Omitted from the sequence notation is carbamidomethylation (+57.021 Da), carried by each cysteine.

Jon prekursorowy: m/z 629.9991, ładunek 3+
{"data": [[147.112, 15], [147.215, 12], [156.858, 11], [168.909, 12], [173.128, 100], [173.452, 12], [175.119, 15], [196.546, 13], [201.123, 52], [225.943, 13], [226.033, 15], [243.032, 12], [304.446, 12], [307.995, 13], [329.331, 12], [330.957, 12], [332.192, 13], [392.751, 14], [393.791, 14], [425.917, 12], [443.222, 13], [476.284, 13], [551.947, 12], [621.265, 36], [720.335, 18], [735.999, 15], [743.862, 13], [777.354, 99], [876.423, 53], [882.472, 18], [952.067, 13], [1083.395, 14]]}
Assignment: TVIAGLEQSLVGVCEGQK
Confidence: fairly confident
Competing matches: none found
Modifications: only the fixed ones
Monoisotopic mass: 1886.9772 Da
Bonds covered: 7 of 17
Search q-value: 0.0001
Source protein: peptidylprolyl isomerase (fkbp11, A0A671X563)
Protein's organism: Sparus aurata
Neutral mass: 1886.975 Da
Peak labels: {"147.11": "y1", "173.13": "a2", "201.12": "b2", "332.19": "y3", "443.22": "y4-H2O", "621.27": "y5", "720.34": "y6", "743.86": "y14-NH3++", "777.35": "y7", "876.42": "y8"}

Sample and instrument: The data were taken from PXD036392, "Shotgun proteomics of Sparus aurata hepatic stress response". Sample organism: Sparus aurata. The sample: material: liver; trial: net handling; time: 45 days. Proteolysis: trypsin. MS used: Q Exactive.